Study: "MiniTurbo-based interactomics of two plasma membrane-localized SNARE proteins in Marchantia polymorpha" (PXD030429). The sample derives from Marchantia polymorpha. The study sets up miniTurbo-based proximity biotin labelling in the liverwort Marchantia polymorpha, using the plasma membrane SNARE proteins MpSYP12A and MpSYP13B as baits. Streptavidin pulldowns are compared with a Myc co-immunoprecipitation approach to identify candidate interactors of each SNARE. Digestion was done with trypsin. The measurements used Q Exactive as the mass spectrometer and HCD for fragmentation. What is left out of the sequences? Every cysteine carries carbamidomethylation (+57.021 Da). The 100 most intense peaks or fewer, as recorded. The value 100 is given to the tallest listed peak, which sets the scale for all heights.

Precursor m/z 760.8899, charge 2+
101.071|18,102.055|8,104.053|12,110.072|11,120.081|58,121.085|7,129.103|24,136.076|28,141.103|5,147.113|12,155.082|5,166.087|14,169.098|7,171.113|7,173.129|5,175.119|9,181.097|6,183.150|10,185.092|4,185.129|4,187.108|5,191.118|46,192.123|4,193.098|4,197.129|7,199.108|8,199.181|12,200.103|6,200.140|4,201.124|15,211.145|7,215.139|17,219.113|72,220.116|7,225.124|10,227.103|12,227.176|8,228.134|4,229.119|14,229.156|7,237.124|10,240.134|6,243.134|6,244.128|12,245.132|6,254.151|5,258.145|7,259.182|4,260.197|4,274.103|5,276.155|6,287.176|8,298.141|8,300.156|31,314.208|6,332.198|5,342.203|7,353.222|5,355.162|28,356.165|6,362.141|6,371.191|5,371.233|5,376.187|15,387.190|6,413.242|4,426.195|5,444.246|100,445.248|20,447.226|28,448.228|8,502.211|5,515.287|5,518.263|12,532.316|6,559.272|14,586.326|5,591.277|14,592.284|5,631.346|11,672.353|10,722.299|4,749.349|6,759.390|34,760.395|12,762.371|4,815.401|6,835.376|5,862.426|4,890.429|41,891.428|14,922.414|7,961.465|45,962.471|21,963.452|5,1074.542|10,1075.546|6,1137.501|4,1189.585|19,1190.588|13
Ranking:
1) AFIDLAMSIDPAEK [99%]
Mods: none
Calculated monoisotopic mass: 1519.7592 Da
Precursor error: +4.0 ppm
Precursor neutral mass: 1519.765 Da
Peaks accounted for:
102.055: imm E
104.053: imm M
120.081: imm F
121.085: imm F iso1
129.103: y1-H2O
141.103: int(PA-CO)
147.113: y1
169.098: int(PA)
173.129: int(SI-CO)
185.129: int(LA)
191.118: a2
192.123: a2 iso1
201.124: int(SI)
219.113: b2
220.116: b2 iso1
229.119: int(ID)
258.145: y2-H2O
276.155: y2
298.141: int(PAE)
300.156: int(DLA)
332.198: b3
342.203: int(IDL)
371.191: y7-H2O 2+
376.187: int(FID)
413.242: int(IDLA)
444.246: y4
445.248: y4 iso1
447.226: b4
448.228: b4 iso1
559.272: y5
631.346: b6
672.353: y6
890.429: y8
891.428: y8 iso1
961.465: y9
962.471: y9 iso1
1074.542: y10
1075.546: y10 iso1
1189.585: y11
1190.588: y11 iso1